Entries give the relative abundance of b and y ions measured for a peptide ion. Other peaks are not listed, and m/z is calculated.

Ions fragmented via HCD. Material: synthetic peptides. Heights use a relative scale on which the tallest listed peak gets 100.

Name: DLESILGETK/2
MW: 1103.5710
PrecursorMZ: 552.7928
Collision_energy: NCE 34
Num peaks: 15
147.113 54 y1
229.118 100 b2
248.160 43 y2
330.700 1 y6 2+
358.161 20 b3
377.203 6 y3
434.225 72 y4
445.193 11 b4
495.279 5 y9 2+
547.309 65 y5
558.277 2 b5
660.393 21 y6
671.361 2 b6
747.425 69 y7
876.467 61 y8

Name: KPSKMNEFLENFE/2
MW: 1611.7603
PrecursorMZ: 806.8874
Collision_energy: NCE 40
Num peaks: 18
148.060 45 y1
226.155 45 b2
295.129 100 y2
313.187 50 b3
408.208 4 b7 2+
409.172 5 y3
441.282 16 b4
481.742 19 b8 2+
538.284 4 b9 2+
602.805 4 b10 2+
651.298 8 y5
686.365 18 b6
798.367 15 y6
815.408 29 b7
962.476 36 b8
1075.560 18 b9
1204.603 12 b10
1318.646 5 b11

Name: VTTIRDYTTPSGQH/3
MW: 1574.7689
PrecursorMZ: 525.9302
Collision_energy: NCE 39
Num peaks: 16
156.077 100 y1
201.123 14 b2
263.124 21 y5 2+
284.135 2 y2
341.157 14 y3
428.189 22 y4
525.242 35 y5
571.356 2 b5
626.289 4 y6
686.383 7 b6
688.334 3 y12 2+
738.857 2 y13 2+
849.446 3 b7
950.494 4 b8
1051.542 1 b9
1148.595 1 b10

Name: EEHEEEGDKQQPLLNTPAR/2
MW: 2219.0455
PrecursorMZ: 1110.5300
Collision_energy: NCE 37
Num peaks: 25
175.119 20 y1
259.092 3 b2
343.209 35 y3
396.151 82 b3
444.257 17 y4
525.194 39 b4
558.299 25 y5
654.237 21 b5
671.383 19 y6
783.279 12 b6
784.468 8 y7
840.301 4 b7
881.520 100 y8
955.328 10 b8
981.487 7 y17 2+
1009.579 33 y9
1083.422 5 b9
1137.637 29 y10
1265.732 45 y11
1339.540 3 b11
1380.759 6 y12
1437.781 28 y13
1566.823 15 y14
1695.866 16 y15
1824.909 7 y16

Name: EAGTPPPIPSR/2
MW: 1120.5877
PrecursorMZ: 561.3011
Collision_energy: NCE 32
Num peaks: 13
175.119 2 y1
201.087 8 b2
258.108 5 b3
285.174 4 y5 2+
333.700 39 y6 2+
359.156 5 b4
359.204 11 y3
382.227 86 y7 2+
569.341 24 y5
666.393 37 y6
763.446 100 y7
864.494 2 y8
921.515 7 y9

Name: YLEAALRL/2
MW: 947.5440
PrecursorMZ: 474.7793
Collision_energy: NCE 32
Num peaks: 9
132.102 19 y1
277.155 12 b2
288.203 4 y2
401.287 5 y3
406.197 2 b3
472.324 12 y4
543.361 36 y5
672.404 100 y6
785.488 20 y7